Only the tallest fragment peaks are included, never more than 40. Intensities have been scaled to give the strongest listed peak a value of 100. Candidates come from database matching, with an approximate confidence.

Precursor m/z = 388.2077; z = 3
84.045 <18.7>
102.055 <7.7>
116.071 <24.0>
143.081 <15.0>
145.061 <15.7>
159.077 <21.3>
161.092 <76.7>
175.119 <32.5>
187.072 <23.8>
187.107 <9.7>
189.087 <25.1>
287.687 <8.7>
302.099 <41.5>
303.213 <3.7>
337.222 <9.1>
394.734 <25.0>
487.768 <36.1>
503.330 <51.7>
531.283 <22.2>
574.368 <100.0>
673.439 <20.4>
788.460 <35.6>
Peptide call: TSGEDVASLKR (0.95)
Modified residues: none
Chemical formula: C47H83N15O19
Calculated mass: 1161.5990 Da
Precursor error: +2.0 ppm
Share of listed intensity explained: 92%
Backbone bonds with an ion: 8 of 10
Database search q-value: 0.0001
Protein match: Succinate dehydrogenase flavoprotein subunit (sdhA, Q88FA7)
Location: 453-463
Species: Pseudomonas putida
Residues the ladder does not order: G3-E4, S8-L9
Fragment annotation: 574.368 [y5], 161.092 [a2], 503.330 [y4], 302.099 [int(GED)], 487.768 [y9^2], 788.460 [y7], 175.119 [y1], 189.087 [b2], 394.734 [y7^2], 187.072 [int(GE)], 531.283 [y10^2], 159.077 [int(AS)], 673.439 [y6], 84.045 [immonium E-H2O], 145.061 [int(SG)], 337.222 [y6^2], 287.687 [y5^2], 102.055 [immonium E], 303.213 [y2]

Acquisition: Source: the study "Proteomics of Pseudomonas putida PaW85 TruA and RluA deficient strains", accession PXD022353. Sample species: Pseudomonas putida KT2440. Sample details: strain: PaW85 (KT2440 isogenic); material: whole cells; genotype: truA deletion; medium: M9 glucose + casamino acids; time: mid-log phase. The peptides come from proteins digested with trypsin. The experiment used LTQ Orbitrap XL as its mass spectrometer.